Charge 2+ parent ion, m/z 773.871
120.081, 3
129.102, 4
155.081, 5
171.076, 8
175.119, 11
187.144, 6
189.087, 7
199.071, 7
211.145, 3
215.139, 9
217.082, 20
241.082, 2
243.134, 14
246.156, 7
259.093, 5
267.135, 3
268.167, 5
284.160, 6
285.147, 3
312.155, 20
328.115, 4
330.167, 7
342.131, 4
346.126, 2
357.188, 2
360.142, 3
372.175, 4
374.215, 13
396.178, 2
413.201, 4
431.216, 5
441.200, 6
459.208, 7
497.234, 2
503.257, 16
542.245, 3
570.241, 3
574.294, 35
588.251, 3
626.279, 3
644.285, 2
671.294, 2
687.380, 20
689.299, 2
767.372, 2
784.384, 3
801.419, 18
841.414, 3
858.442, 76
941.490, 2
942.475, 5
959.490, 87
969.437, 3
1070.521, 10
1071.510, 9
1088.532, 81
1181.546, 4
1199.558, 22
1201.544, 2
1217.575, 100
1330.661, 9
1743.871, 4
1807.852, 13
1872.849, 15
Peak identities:
y1	175.119
int(TI-CO)	187.144
a2	189.087
b2-H2O	199.071
int(TI)	215.139
b2	217.082
int(EE-H2O)	241.082
int(IE)	243.134
y2	246.156
int(EE)	259.093
b3-H2O	312.155
b3	330.167
int(EET-H2O)	342.131
y3-NH3	357.188
int(EET)	360.142
int(IEE)	372.175
y3	374.215
a4	431.216
b4-H2O	441.200
b4	459.208
y4	503.257
b5-H2O	570.241
y5	574.294
b5	588.251
b6-H2O	671.294
y6	687.380
b6	689.299
y7	801.419
y8-NH3	841.414
y8	858.442
y9	959.490
y10-H2O	1070.521
y10-NH3	1071.510
y10	1088.532
y11-H2O	1199.558
y11	1217.575
y12	1330.661
Top candidate: N[Deamidated]TIEETGNLAEQAR, probability 99%
Formula: C62H103N19O27
Monoisotopic mass: 1545.7271 Da
Backbone bonds with an ion: 12 of 13
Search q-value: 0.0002
Protein: Laminin subunit gamma-1 (LAMC1, P11047)
Protein's organism: Homo sapiens
Stretches of unproven order: N1-T2

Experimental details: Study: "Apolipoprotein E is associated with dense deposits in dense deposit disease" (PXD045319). The analysed material came from Homo sapiens. Conditions of this sample: material: laser-microdissected glomeruli (FFPE kidney biopsy). The proteins underwent trypsin digestion.